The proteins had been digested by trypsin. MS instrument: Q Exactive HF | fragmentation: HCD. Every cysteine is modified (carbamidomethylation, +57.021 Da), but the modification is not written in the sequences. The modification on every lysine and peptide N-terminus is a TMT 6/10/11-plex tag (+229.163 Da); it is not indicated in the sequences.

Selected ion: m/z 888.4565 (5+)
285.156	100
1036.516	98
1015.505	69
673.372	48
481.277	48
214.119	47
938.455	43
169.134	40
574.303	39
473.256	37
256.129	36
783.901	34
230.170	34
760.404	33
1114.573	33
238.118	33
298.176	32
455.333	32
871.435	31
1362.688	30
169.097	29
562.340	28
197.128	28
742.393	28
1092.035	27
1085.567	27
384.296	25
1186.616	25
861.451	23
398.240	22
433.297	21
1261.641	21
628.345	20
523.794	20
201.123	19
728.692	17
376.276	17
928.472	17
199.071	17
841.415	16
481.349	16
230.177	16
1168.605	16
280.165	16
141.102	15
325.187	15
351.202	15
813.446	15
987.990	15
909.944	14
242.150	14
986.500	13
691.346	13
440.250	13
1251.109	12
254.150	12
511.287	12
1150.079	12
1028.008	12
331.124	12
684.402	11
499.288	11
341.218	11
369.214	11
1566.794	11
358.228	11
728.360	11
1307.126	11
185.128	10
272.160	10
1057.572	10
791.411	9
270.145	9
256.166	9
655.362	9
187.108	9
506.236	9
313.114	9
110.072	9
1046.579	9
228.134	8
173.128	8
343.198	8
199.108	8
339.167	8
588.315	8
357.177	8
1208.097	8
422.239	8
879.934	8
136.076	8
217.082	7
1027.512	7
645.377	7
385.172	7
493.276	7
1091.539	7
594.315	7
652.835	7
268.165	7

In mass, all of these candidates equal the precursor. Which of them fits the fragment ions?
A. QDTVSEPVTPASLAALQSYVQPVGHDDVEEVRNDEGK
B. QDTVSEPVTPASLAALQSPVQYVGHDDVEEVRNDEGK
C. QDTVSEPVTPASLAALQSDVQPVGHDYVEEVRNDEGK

(C)

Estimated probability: 0.99
Assignments: y_1 = 376.28, y_2 = 433.30, y_3 = 562.34, y_5 = 791.41, y_7 = 1046.58, y_7²⁺ = 523.79, y_8²⁺ = 588.32, y_9²⁺ = 652.84, y_11 = 1566.79, y_11²⁺ = 783.90, y_12²⁺ = 841.42, y_13²⁺ = 909.94, y_14²⁺ = 938.46, y_15²⁺ = 987.99, y_16²⁺ = 1036.52, y_16³⁺ = 691.35, y_18²⁺ = 1150.08, y_20²⁺ = 1251.11, b_1 = 358.23, b_2 = 473.26, b_3 = 574.30, b_4 = 673.37, b_5 = 760.40, b_7 = 986.50, b_8 = 1085.57, b_9 = 1186.62, y_16-H2O²⁺ = 1027.51, y_16-NH3²⁺ = 1028.01, y_17-H2O²⁺ = 1091.54, y_17-NH3²⁺ = 1092.04, b_4-H2O = 655.36, b_5-H2O = 742.39, b_6-H2O = 871.44, b_9-H2O = 1168.61, a_4 = 645.38, a_8 = 1057.57, PA-CO internal = 141.10, PA internal = 169.10, PV-CO internal = 169.13, TV-CO internal = 173.13, LA internal = 185.13, VS internal = 187.11, PV internal = 197.13, DT-H2O internal = 199.07, TP internal = 199.11, TV internal = 201.12, DT internal = 217.08, VQ internal = 228.13, PAS-H2O internal = 238.12, LQ internal = 242.15, PVG internal = 254.15, PAS internal = 256.13, LAA internal = 256.17, TPA internal = 270.15, ASL internal = 272.16, PVT-H2O internal = 280.17, PVT internal = 298.18, QSD-H2O internal = 313.11, VQP internal = 325.19, QSD internal = 331.12, ASLA internal = 343.20, TPAS internal = 357.18, VTPA internal = 369.21, PASLA internal = 440.25, PVGHD internal = 506.24, PASLAA internal = 511.29, imm. H = 110.07, imm. Y = 136.08, cleaved tag = 230.17